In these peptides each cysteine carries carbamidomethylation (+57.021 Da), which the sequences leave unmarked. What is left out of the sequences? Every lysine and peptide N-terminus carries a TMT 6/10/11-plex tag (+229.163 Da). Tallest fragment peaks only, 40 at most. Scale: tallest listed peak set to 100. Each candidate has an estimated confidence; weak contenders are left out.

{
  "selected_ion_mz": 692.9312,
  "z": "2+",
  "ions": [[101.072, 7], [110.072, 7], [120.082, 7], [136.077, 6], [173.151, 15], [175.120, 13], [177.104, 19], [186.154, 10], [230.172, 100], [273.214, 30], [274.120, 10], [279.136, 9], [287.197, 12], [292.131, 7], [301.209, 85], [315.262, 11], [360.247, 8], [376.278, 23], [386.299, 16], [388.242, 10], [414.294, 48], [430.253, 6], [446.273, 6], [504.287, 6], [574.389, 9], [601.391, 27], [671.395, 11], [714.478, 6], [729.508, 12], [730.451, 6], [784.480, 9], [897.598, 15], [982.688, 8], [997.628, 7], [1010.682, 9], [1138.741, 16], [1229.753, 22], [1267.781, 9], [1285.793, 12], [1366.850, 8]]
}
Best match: GTPSVLPQK - 99%
Modifications: only the fixed ones
Formula: C57[13C]8H111N13[15N]2O17
Theoretical neutral mass: 1383.8491 Da
Share of listed intensity explained: 34%
Cleavages seen: 5 of 8
From protein: ABC transporter substrate-binding protein (H16_A3003, Q0K7E2)
Protein positions: 223-231
Protein's organism: Cupriavidus necator
Neutral mass: 1383.848 Da
Peptide ends: one end was not made by the enzyme
Order not fixed by the main ion series: P3-V5, P7-Q8
Peak assignments: 230.17 is intact tag; 601.39 is y3; 376.28 is y1; 287.20 is b1; 671.40 is b5; 388.24 is b2; 784.48 is b6; 360.25 is a2; 101.07 is imm Q; 997.63 is y7; 714.48 is y4

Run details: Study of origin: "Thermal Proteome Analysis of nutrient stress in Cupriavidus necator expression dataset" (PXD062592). The sample originates from Cupriavidus necator H16. Recorded for this sample: strain: H16; material: cells. Enzymatic digestion was performed using trypsin. Run on Q Exactive. Processing: isotope clusters collapsed and converted to charge 1; other peaks left as measured.